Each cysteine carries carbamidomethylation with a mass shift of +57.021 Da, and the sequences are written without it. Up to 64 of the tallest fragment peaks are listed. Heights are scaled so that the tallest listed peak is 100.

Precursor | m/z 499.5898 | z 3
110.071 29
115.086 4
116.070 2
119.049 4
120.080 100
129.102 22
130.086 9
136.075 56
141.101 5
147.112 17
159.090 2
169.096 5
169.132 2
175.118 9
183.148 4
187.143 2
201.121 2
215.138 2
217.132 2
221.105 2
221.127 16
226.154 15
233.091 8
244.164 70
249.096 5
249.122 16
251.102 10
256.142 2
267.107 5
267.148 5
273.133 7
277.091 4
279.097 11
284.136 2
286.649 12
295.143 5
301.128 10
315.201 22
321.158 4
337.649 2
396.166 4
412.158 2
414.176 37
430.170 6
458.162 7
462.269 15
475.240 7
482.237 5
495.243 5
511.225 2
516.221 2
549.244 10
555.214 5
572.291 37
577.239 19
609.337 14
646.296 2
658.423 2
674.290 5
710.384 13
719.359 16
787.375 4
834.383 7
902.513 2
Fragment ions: y(1) (147.11) | y(2) (244.16) | y(3) (315.20) | y(4) (462.27) | y(5) (609.34) | y(6) (710.38) | b(3) (414.18) | b(4) (577.24) | b(5) (674.29) | b(5) 2+ (337.65) | b(6) (787.38) | y(1)-H2O (129.10) | y(1)-NH3 (130.09) | y(2)-H2O (226.15) | y(8)-H2O (902.51) | b(3)-H2O (396.17) | a(2) (249.12) | a(4) (549.24) | a(5) (646.30) | internal AP-CO (141.10) | internal AP (169.10) | internal LT-CO (187.14) | internal LT (215.14) | internal EH-H2O (249.10) | internal EH (267.11) | internal FF-CO (267.15) | internal HY-CO (273.13) | internal FF (295.14) | internal HY (301.13) | internal EHY-H2O (412.16) | internal EHY (430.17) | imm(H) (110.07) | imm(F) (120.08) | imm(Y) (136.08)
Plausible peptides:
1) FEHYPLTFFAPK: very strong, 99%
Elemental formula: C76H101N15O17
Mass error: -1.6 ppm
Explained intensity: 74%
Bond coverage: 9 of 11
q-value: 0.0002
Precursor neutral mass: 1495.748 Da
Residues whose order the peaks leave open: F1-H3

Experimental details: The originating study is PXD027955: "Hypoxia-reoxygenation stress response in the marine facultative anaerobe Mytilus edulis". Species of origin: Mytilus edulis. Conditions of this sample: material: digestive gland mitochondria; extract: phosphoprotein enrichment; treatment: hypoxia-reoxygenation (10 min anoxia, 15 min reoxygenation). Protease used: trypsin. The measurements were made on Q Exactive.